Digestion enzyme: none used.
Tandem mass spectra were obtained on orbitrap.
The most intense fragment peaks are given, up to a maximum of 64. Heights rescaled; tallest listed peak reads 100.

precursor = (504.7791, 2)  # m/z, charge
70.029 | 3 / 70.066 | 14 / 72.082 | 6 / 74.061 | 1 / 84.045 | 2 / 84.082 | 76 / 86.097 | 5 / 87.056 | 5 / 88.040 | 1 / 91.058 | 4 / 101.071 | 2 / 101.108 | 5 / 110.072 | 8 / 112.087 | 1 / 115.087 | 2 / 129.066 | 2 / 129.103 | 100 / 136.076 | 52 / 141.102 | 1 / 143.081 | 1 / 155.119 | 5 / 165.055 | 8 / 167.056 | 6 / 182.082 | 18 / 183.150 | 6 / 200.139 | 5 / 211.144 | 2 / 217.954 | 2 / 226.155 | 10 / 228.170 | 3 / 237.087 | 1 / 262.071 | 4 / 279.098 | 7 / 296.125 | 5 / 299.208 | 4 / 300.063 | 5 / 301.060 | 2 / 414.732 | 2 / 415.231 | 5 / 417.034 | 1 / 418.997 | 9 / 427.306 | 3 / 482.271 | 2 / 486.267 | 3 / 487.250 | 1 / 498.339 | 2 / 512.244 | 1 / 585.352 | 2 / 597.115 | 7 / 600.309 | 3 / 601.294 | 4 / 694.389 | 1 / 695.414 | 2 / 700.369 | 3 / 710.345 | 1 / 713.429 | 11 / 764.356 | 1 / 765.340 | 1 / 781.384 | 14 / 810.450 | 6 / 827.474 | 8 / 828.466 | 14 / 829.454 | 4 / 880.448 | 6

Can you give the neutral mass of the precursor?
A neutral mass of 1007.544 Da follows from (m/z − 1.00728) × 2.

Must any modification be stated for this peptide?
The answer is no.

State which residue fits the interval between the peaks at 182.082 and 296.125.
The residue mass of asparagine (N) is 114.043, which matches the gap of 114.043.

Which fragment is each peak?
182.082: y1 +Y; 296.125: y2 +N; 710.345: y7; 781.384: y8 +A; 880.448: y9 +V; 228.170: b2 +KV; 299.208: b3 +A; 427.306: b4 +K; 498.339: b5 +A; 713.429: b8 +SGA; 827.474: b9 +N; 279.098: y2-NH3; 764.356: y8-NH3; 211.144: b2-NH3; 695.414: b8-H2O; 810.450: b9-NH3; 101.108: a1; 72.082: Imm-V; 84.082: Imm-K-NH3; 87.056: Imm-N; 136.076: Imm-Y

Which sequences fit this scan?
KVAKASGANY (almost certain, 99%)